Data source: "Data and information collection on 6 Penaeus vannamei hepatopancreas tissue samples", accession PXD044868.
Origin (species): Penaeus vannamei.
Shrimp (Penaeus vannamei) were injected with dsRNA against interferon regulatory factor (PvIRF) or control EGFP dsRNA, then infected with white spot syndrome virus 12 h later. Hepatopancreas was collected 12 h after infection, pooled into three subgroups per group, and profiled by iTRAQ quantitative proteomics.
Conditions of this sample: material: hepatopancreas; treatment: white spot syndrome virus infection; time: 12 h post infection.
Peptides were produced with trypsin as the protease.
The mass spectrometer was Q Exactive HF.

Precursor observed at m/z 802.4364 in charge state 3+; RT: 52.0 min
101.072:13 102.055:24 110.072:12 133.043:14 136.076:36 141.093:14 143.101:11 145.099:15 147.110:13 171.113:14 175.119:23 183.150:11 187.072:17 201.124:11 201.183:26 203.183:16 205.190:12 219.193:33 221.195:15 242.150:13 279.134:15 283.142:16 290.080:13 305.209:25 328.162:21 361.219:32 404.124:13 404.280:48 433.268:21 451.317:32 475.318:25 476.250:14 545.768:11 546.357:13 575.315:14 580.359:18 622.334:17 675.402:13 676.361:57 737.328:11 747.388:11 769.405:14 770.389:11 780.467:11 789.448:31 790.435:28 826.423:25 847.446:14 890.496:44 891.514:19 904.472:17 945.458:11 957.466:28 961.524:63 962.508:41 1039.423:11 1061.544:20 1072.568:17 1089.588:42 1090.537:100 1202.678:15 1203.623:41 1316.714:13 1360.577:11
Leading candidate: [iTRAQ8plex]-VAAEDGGGELLQATLTVDSVR
ID confidence: 99%
PTMs: an iTRAQ 8-plex tag on the N-terminus
Molecular formula: C95[13C]7H173N28[15N]O37
Calculated mass: 2404.2752 Da
Mass error: +5.0 ppm
Protein: Ig-like domain-containing protein (C7M84_009012, A0A3R7P174)
Taxon: Penaeus vannamei
Interpreted peaks:
- 101.072: imm(Q)
- 102.055: imm(E)
- 175.119: y1
- 187.072: internal GE
- 201.124: internal TV
- 242.150: internal LQ
- 361.219: y3
- 404.280: b1
- 475.318: b2
- 476.250: y4
- 546.357: b3
- 575.315: y5
- 675.402: b4
- 676.361: y6
- 789.448: y7
- 790.435: b5
- 847.446: b6
- 890.496: y8
- 904.472: b7
- 957.466: y19-17^2+
- 961.524: y9
- 1072.568: y10-17
- 1089.588: y10
- 1090.537: b9
- 1202.678: y11
- 1203.623: b10
- 1316.714: b11